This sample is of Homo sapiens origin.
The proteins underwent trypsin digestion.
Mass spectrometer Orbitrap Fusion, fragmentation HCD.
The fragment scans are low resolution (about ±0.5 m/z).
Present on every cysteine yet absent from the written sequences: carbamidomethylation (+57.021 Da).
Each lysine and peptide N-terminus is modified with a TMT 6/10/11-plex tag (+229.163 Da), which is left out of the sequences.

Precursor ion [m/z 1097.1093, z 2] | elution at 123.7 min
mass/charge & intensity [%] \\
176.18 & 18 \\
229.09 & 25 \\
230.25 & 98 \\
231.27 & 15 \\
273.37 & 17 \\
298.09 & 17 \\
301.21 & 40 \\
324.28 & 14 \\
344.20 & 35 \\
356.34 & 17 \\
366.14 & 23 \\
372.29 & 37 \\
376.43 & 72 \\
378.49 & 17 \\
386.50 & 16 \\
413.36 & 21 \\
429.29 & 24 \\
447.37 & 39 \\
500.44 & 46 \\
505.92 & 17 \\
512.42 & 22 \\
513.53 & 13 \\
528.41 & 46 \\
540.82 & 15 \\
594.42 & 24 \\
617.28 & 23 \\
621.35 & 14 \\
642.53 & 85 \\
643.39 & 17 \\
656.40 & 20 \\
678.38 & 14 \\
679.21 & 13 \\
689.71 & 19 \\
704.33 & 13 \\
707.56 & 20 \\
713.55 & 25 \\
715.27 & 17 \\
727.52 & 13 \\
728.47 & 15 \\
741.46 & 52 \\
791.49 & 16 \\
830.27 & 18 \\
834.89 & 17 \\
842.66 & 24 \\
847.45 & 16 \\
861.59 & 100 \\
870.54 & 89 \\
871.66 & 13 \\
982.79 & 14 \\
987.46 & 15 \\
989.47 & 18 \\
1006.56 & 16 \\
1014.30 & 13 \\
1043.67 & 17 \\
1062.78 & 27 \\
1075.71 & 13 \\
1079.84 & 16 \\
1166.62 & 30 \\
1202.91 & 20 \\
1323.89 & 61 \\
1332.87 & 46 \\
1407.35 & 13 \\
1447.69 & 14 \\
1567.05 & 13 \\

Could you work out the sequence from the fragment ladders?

Precursor at m/z 1097.1093 and 2+, hence neutral mass 2192.204 Da.

With water plus a proton (19.018) as the starting point, the y ladder from the C-terminus reads:
y1 376.43: +357.41 = K(+229.16)
y2 447.37: +70.94 = A
y3 594.42: +147.05 = F
y4 707.56: +113.14 = L/I
y6 861.59: +154.03 = a gap that could be G + P
y? 1323.89: +462.30 = a gap (residues unknown)
From the end of the y ladder to the whole peptide (MH+): 869.32 = a gap (residues unknown)

b series from the N-terminal end, starting value H+ (1.007):
b1 301.21: +300.20 = A with the terminal +229.16
b2 372.29: +71.08 = A
b3 429.29: +57.00 = G
b4 528.41: +99.12 = V
b5 642.53: +114.12 = N
b6 741.46: +98.93 = V
b7 870.54: +129.08 = E
b? 1332.87: +462.33 = a gap (residues unknown)

Partial sequence: AAGVNVE[gap 462.33][gap 154.03]LFAK. Mass does not tell L from I, so L stands for either.

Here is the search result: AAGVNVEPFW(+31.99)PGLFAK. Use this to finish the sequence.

Gap 462.33 -> PFW(+31.99) (462.190)
Gap 154.03 -> PG (154.074)
Whole peptide: calculated 2192.204 Da, measured 2192.204.

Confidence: highly likely, 90%
Fragment assignments:
376.43 y1
447.37 y2
594.42 y3
707.56 y4
861.59 y6
1323.89 y9
301.21 b1
372.29 b2
429.29 b3
528.41 b4
642.53 b5
741.46 b6
870.54 b7
1332.87 b10
273.37 a1
344.20 a2
500.44 a4
713.55 a6
643.39 b5 13C
871.66 b7 13C